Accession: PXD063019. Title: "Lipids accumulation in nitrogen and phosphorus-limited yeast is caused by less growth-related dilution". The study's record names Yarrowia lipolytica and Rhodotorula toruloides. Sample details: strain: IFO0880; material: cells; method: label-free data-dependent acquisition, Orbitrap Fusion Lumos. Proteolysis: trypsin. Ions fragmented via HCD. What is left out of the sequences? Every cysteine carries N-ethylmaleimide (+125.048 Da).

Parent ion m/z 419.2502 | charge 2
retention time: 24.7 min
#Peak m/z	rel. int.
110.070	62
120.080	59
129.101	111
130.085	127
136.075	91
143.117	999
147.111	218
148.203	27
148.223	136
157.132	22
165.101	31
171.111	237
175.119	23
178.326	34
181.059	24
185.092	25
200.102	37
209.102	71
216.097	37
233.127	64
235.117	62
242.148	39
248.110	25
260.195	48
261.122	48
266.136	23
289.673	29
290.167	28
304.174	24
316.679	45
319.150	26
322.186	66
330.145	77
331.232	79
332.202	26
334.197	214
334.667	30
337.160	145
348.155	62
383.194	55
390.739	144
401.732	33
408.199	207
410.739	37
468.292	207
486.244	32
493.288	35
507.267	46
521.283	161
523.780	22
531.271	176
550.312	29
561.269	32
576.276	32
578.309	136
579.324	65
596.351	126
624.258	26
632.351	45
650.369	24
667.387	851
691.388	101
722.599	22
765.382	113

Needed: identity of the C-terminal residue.
Lysine, symbol K.

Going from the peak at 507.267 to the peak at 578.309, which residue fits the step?
Here the gap is 71.042, a match for alanine (A) with its residue mass of 71.037.

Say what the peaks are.
110.07 = imm. H | 129.10 = y1-H2O | 130.09 = y1-NH3 | 143.12 = a2 | 147.11 = y1 | 171.11 = b2 | 200.10 = internal AQ | 209.10 = internal HA | 242.15 = b3 | 260.20 = y2 | 290.17 = y5-NH3++ | 322.19 = internal HAI | 331.23 = y3 | 334.20 = y6++ | 337.16 = internal AQH | 390.74 = y7++ | 408.20 = internal AQHA | 410.74 = precursor-NH3++ | 468.29 = y4 | 507.27 = b5 | 550.31 = a6 | 561.27 = b6-NH3 | 578.31 = b6 | 579.32 = y5-NH3 | 596.35 = y5 | 650.37 = y6-NH3 | 667.39 = y6 | 691.39 = b7

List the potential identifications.
GLAQHAIK
Conf.: 99%